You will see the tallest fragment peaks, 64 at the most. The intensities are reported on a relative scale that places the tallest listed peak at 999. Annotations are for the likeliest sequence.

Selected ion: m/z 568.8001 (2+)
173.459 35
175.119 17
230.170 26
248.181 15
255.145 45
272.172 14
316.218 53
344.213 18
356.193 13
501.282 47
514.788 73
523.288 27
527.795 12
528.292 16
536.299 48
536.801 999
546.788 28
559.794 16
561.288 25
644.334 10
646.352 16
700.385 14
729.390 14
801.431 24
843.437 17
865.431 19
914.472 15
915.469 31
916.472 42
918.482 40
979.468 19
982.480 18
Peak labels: 175.12 = y1, 230.17 = cleaved tag, 255.15 = y2-NH3, 272.17 = y2, 316.22 = a1, 344.21 = b1, 356.19 = y3-NH3, 536.80 = prec-CH4SO^2+, 559.79 = prec-H2O^2+, 646.35 = y6, 700.39 = b5-CH4SO, 729.39 = y7-CH4SO, 801.43 = b6-CH4SO, 865.43 = b6
Match: [TMT6plex]-NM[Oxidation]ATTTPR
Estimated confidence: good, 90%
PTMs: a TMT 6/10/11-plex tag on the N-terminus and oxidation on M2 | Chemical formula: C43[13C]4H82N13[15N]O16S | Theoretical neutral mass: 1135.5858 Da | Bond coverage: 4 of 7 | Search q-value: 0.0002 | Stretches of unproven order: A3-T6

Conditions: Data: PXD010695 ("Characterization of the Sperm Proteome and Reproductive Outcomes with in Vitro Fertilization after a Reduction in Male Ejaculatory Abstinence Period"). The sample material stems from Homo sapiens. Sample conditions: material: sperm from semen; clinical group: normal. Protease for the digest: trypsin. Which instrument and fragmentation? Orbitrap Fusion and HCD.